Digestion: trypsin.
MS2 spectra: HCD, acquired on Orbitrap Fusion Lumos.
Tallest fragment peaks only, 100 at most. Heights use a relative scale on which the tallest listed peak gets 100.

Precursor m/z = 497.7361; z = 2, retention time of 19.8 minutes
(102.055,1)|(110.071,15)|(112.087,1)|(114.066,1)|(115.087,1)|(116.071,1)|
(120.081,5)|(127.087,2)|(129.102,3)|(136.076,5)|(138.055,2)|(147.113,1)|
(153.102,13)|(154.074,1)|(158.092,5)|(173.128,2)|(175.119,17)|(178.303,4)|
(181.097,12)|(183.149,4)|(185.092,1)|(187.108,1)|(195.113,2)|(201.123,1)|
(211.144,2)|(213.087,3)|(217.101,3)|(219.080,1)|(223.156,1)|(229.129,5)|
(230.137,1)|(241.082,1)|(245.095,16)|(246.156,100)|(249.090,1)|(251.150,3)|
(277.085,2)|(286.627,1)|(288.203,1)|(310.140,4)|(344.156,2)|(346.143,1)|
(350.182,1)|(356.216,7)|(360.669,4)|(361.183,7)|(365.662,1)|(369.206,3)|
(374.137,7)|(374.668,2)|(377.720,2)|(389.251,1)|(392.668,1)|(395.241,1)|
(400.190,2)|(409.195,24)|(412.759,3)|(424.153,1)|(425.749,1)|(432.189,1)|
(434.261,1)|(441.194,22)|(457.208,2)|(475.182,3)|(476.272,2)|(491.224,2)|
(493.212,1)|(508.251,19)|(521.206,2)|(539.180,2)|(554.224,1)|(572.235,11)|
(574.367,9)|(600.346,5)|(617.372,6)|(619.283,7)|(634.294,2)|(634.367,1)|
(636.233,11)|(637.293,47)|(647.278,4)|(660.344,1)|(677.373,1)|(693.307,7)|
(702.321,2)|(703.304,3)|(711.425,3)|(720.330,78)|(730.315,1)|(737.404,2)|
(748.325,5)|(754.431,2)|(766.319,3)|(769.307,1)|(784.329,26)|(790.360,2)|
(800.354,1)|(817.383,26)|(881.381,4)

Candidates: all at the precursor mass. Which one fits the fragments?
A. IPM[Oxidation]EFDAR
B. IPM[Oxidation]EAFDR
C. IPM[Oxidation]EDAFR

The answer is IPM[Oxidation]EFDAR, option A. Series b and y, matched ions: 11 for A, 8 for B and 8 for C.

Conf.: secure, 99%
Peaks accounted for:
246.156,y(2)
720.330,y(6)-CH4SO
637.293,y(5)
817.383,y(7)-CH4SO
784.329,y(6)
409.195,y(7)-CH4SO++
441.194,y(7)++
508.251,y(4)
175.119,y(1)
245.095,internal PM[Oxidation]
636.233,internal PM[Oxidation]EFD
374.137,internal PM[Oxidation]E
361.183,y(3)
619.283,y(5)-H2O
229.129,y(2)-NH3
158.092,y(1)-NH3
120.081,imm F
360.669,y(6)-CH4SO++
881.381,y(7)
183.149,a(2)
766.319,y(6)-H2O
217.101,internal PM[Oxidation]-CO
211.144,b(2)
521.206,internal PM[Oxidation]EF
539.180,internal M[Oxidation]EFD
344.156,y(3)-NH3
277.085,internal M[Oxidation]E
491.224,y(4)-NH3
634.294,b(5)
432.189,y(7)-H2O++
424.153,internal M[Oxidation]EF
112.087,imm R-NH3
249.090,internal M[Oxidation]E-CO
392.668,y(6)++
102.055,imm E